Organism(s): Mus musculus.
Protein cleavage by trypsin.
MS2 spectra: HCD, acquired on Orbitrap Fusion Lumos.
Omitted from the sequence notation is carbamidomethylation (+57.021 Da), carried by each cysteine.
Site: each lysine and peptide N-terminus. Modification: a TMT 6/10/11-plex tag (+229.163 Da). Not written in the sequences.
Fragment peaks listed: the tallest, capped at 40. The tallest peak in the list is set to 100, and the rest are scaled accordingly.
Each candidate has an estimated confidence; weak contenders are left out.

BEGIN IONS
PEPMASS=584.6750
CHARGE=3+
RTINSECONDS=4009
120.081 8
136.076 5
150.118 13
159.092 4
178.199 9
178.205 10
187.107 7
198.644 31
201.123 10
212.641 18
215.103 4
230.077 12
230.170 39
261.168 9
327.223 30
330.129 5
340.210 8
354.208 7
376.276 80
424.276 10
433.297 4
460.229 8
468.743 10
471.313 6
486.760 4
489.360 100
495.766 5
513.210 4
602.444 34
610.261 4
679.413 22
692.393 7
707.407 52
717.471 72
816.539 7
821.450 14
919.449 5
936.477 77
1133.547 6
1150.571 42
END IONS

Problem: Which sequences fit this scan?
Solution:
#1 PPPWNDVDILK, 99%

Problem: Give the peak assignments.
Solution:
W immonium	159.092
DV-28 internal	187.107
DV internal	215.103
ND internal	230.077
cleaved tag	230.170
b1	327.223
DVD internal	330.129
y1	376.276
b2	424.276
y2	489.360
PWND internal	513.210
y3	602.444
PPWND internal	610.261
a4	679.413
b4	707.407
y4	717.471
y5	816.539
b5	821.450
b6-17	919.449
b6	936.477
b8-17	1133.547
b8	1150.571

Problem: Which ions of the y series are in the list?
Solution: y1, y2, y3, y4 and y5.

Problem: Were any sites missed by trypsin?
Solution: It has none.

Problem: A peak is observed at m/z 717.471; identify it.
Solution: The m/z 717.471 peak is y4, meaning the last 4 residues (DILK), charge 1+.

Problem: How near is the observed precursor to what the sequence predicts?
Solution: The theoretical m/z is 584.6747, which gives an error of +0.5 ppm.